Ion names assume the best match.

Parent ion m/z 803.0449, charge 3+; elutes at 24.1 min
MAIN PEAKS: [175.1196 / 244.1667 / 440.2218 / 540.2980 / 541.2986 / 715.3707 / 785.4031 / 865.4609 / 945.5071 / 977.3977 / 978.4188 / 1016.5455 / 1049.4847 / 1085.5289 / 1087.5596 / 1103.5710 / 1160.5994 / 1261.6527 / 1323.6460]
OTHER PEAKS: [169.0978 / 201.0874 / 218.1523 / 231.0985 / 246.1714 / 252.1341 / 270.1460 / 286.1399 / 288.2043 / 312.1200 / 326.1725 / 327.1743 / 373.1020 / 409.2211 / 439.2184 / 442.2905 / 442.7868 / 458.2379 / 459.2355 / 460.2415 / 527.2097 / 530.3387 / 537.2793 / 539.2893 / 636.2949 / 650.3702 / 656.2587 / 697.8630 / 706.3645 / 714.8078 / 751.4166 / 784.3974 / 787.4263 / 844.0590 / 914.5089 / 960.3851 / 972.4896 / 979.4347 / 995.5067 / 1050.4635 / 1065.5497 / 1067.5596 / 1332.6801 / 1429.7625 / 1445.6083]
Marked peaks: 175.1196 y(1), 252.1341 internal-PAT-18, 270.1460 internal-PAT, 288.2043 y(2), 530.3387 y(4), 706.3645 y(14)-18^2, 715.3707 y(14)^2, 787.4263 y(6), 945.5071 y(8), 960.3851 b(9)-17, 977.3977 b(9), 1016.5455 y(9), 1103.5710 y(10), 1160.5994 y(11), 1261.6527 y(12), 1332.6801 y(13)
Proposed peptide: NNDKTDTGMPATGSAGTQEELLR isolated at M+1 [90%]
PTMs: none
Calculated monoisotopic mass: 2405.1129 Da
Intensity explained: 31%
Backbone bonds with an ion: 11 of 22

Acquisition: This one is from Homo sapiens. Recorded for this sample: run type: fraction series; strain: Hep3B; material: cells; health: hepatocellular carcinoma; method: Q Exactive, data-dependent LC-MS/MS; fraction: fraction 20. Fragmentation technique: HCD.